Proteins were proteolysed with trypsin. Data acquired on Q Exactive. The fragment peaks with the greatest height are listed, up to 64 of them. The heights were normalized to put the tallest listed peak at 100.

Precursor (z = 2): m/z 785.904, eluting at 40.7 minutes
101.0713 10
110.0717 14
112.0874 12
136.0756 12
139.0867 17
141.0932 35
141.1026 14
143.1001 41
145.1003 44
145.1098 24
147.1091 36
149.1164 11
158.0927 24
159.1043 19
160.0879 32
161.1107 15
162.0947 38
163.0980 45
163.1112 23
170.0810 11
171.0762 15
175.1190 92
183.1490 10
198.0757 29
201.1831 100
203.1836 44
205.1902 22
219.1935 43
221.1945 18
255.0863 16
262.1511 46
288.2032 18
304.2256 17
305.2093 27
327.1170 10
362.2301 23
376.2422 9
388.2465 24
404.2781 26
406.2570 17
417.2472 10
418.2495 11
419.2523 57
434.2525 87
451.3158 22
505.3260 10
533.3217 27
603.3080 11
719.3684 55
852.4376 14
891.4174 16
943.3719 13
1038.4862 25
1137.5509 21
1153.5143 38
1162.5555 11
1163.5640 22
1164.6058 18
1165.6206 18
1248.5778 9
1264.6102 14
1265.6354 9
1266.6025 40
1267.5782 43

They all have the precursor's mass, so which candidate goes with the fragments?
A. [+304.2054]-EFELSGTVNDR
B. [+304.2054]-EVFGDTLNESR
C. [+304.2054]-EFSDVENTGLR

B
Matching the b and y ions to the spectrum gives 3 for A, 9 for B and 4 for C.

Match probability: 99%
Assigned peaks:
y1: 175.12
y2: 262.15
y6: 719.37
y8: 891.42
y9: 1038.49
y10: 1137.55
b1: 434.25
b2: 533.32
b5: 852.44
y1-NH3: 158.09
a1: 406.26
a2: 505.33
immonium R-NH3: 112.09